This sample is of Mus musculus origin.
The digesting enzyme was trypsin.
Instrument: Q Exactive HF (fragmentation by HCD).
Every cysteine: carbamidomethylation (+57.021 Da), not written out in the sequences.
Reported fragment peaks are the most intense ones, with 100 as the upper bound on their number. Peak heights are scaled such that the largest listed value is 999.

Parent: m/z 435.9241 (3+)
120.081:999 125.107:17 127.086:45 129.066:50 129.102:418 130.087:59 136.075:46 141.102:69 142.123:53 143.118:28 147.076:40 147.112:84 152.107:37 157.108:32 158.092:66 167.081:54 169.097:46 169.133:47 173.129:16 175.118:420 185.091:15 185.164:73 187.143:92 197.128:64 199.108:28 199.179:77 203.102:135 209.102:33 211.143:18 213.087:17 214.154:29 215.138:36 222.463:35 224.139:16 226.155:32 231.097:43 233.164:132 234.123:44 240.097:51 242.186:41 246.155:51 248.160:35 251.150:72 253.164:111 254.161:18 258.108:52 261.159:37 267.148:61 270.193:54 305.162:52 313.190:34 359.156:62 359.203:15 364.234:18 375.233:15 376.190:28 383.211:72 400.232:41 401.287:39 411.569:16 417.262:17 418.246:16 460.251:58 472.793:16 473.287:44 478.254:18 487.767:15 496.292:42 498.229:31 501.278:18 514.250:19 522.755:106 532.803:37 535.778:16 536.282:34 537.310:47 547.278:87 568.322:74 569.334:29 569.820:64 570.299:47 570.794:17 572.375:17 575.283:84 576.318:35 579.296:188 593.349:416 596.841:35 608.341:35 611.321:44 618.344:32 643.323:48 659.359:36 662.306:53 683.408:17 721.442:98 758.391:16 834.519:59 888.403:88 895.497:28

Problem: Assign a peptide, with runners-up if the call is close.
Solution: LTEQLKPLHAR 99%

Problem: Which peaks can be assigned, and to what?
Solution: y1-18 = 157.108, y1-17 = 158.092, y1 = 175.118, a2 = 187.143, b2-18 = 197.128, b2 = 215.138, y2 = 246.155, int TEQ = 359.156, y3 = 383.211, y8-17^2 = 473.287, y4 = 496.292, y9-18^2 = 537.310, y5-17 = 576.318, y5 = 593.349, y10^2 = 596.841, y6 = 721.442

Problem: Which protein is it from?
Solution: Dedicator of cytokinesis protein 5 (Dock5, B2RY04), residues 1611 to 1621.

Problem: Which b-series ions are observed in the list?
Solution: b2.

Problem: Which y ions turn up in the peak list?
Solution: y1, y2, y3, y4, y5, y6 and y10.

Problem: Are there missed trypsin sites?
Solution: Zero.